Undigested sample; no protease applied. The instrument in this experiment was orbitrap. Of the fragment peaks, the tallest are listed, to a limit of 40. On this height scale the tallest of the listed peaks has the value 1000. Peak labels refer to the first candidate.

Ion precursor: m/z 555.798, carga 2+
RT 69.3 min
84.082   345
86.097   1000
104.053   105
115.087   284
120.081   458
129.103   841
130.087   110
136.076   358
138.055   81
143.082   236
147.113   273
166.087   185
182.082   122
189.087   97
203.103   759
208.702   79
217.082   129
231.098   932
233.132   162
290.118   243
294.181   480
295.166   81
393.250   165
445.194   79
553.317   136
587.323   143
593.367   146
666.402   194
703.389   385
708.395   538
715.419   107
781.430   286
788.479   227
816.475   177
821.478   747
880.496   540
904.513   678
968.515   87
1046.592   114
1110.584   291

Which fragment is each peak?
84.082 (imm K-17); 86.097 (imm L/I); 104.053 (imm M); 120.081 (imm F); 166.087 (y(1)); 203.103 (a(2)); 231.098 (b(2)); 294.181 (y(2)); 445.194 (b(4)); 553.317 (y(4)); 666.402 (y(5)); 781.430 (y(6)); 880.496 (y(7)); 1110.584 (precursor)

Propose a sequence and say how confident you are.
TEVDIKMKF
Estimated confidence: secure
Probable co-eluting peptide: AAM[Oxidation]LDTVVFK, 2+, precursor 555.80. Ions: 143.082 (b(2)); 147.113 (y(1)); 290.118 (b(3)); 393.250 (y(3)); 593.367 (y(5)); 708.395 (y(6)); 821.478 (y(7)); 968.515 (y(8))